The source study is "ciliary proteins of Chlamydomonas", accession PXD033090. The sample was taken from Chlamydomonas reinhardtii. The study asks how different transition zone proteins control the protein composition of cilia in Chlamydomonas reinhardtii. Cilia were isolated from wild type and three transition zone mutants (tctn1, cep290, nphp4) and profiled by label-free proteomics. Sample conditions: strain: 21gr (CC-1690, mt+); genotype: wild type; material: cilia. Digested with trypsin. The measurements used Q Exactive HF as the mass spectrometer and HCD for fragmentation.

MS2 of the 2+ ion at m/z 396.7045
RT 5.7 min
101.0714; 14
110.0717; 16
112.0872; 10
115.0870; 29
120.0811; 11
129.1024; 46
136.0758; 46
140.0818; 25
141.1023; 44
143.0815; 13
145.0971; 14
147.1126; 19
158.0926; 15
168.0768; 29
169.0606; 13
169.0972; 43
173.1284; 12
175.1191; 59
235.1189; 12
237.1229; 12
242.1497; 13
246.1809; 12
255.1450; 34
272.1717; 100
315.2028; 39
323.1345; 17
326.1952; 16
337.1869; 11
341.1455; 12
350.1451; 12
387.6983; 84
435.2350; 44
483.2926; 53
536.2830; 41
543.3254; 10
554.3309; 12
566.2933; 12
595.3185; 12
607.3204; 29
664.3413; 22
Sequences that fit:
1. QGATYPR (99%)
Mods: none | Chemical formula: C34H53N11O11 | Calculated monoisotopic mass: 791.3926 Da | Mass error: +2.3 ppm | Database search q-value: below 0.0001 | Organism: Chlamydomonas reinhardtii
Annotated peaks:
101.0714; 14 = a1
110.0717; 16 = unassigned
112.0872; 10 = immonium R-NH3
115.0870; 29 = unassigned
120.0811; 11 = unassigned
129.1024; 46 = unassigned
136.0758; 46 = immonium Y
140.0818; 25 = unassigned
141.1023; 44 = unassigned
143.0815; 13 = unassigned
145.0971; 14 = unassigned
147.1126; 19 = unassigned
158.0926; 15 = a2
168.0768; 29 = b2-H2O
169.0606; 13 = b2-NH3
169.0972; 43 = unassigned
173.1284; 12 = unassigned
175.1191; 59 = y1
235.1189; 12 = unassigned
237.1229; 12 = unassigned
242.1497; 13 = unassigned
246.1809; 12 = unassigned
255.1450; 34 = y2-NH3
272.1717; 100 = y2
315.2028; 39 = unassigned
323.1345; 17 = unassigned
326.1952; 16 = unassigned
337.1869; 11 = unassigned
341.1455; 12 = b4-NH3
350.1451; 12 = unassigned
387.6983; 84 = parent-H2O++
435.2350; 44 = y3
483.2926; 53 = unassigned
536.2830; 41 = y4
543.3254; 10 = unassigned
554.3309; 12 = unassigned
566.2933; 12 = unassigned
595.3185; 12 = unassigned
607.3204; 29 = y5
664.3413; 22 = y6